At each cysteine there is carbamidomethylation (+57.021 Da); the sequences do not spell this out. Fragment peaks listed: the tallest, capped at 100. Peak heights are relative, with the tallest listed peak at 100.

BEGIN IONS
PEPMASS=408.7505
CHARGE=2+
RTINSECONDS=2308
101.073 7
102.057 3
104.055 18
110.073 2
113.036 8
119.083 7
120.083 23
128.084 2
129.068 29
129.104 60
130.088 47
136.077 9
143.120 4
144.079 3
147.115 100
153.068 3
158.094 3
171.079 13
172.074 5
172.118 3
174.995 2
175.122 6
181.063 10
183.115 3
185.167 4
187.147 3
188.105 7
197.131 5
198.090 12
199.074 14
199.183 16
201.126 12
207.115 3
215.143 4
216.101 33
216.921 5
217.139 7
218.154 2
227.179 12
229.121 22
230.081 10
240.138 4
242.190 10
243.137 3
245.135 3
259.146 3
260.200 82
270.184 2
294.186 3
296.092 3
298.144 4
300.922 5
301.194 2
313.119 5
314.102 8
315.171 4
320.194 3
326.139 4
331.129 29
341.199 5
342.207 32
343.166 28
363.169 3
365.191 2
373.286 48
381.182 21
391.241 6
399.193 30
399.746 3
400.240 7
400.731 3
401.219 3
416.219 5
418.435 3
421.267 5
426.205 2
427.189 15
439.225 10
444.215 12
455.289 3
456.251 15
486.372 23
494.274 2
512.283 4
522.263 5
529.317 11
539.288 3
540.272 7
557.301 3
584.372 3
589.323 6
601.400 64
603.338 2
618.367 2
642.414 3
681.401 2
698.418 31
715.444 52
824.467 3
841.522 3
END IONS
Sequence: TNDIILK
Reliability: confident
Mods: none; Calculated monoisotopic mass: 815.4753 Da; Intensity explained: 69%; Protein: S41 family peptidase (RAK27_17835, A0AAW9JUJ5); Protein's organism: Carnobacterium maltaromaticum; Order taken from the database: none
Peak labels: 129.10 is y1-H2O, 130.09 is y1-NH3, 147.12 is y1, 188.11 is a2, 198.09 is b2-H2O, 199.07 is b2-NH3, 199.18 is internal II-CO, 201.13 is internal DI-CO, 216.10 is b2, 227.18 is internal II, 229.12 is internal DI, 230.08 is internal ND, 242.19 is y2-H2O, 260.20 is y2, 313.12 is b3-H2O, 314.10 is b3-NH3, 331.13 is b3, 342.21 is internal DII, 343.17 is internal NDI, 373.29 is y3, 399.75 is parent-H2O++, 400.24 is parent-NH3++, 416.22 is a4, 426.21 is b4-H2O, 427.19 is b4-NH3, 444.22 is b4, 455.29 is internal DIIL, 456.25 is internal NDII, 486.37 is y4, 539.29 is b5-H2O, 540.27 is b5-NH3, 557.30 is b5, 584.37 is y5-NH3, 601.40 is y5, 698.42 is y6-NH3, 715.44 is y6

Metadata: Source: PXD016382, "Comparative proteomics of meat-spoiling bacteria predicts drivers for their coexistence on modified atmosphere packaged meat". The sample: material: bacterial cells; medium: meat simulation medium; time: exponential growth phase. Enzymatic digestion was performed using trypsin. Fragmentation by HCD; spectra measured on Q Exactive HF-X.